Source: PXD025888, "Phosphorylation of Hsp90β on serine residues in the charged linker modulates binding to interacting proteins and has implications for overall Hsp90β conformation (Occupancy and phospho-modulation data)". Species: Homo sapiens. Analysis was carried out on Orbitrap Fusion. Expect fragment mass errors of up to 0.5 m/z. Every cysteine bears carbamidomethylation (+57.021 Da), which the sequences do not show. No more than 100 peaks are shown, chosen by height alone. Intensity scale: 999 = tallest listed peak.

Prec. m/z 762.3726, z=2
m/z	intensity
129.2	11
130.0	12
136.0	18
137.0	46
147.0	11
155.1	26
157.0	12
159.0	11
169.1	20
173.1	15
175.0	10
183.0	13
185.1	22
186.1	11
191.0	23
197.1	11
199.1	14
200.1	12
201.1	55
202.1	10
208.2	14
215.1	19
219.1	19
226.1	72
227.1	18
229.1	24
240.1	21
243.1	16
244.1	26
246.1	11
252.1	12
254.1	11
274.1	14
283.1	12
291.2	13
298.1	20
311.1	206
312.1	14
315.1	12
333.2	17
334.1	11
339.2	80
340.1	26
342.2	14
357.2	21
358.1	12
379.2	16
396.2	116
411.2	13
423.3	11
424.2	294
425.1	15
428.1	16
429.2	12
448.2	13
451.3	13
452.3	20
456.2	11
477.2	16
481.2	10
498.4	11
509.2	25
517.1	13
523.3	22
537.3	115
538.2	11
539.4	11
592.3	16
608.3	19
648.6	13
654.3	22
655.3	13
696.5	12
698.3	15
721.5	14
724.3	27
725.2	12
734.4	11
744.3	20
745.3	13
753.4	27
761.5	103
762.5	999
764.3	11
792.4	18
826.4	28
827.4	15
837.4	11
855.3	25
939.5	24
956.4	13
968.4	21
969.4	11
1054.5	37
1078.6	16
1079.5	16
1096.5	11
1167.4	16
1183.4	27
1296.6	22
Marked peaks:
ion	m/z
y1 +K[Label:13C(6)15N(2)]	155.1
y3 +SH	379.2
y5 +SG	523.3
y7 +NS	724.3
y8 +M	855.3
y9 +L	968.4
y10 +Q	1096.5
y11 +A	1167.4
b2 +QD	244.1
b3 +L	357.2
y1-H2O	137.0
y2-H2O	274.1
y6-H2O	592.3
y8-H2O	837.4
b2-H2O	226.1
b3-H2O	339.2
b4-NH3	411.2
p-H2O^2+	753.4
y7 M+1	725.2
y9 M+1	969.4
Leading candidate: QDLAQLMNSSGSHK[Label:13C(6)15N(2)] (confidence 99%)
Modifications: a heavy SILAC label on K14 | Monoisotopic mass: 1522.7289 Da | Precursor mass error: +1.1 ppm | Intensity explained: 15% | Cleavages seen: 9 of 13 | Protein's organism: Homo sapiens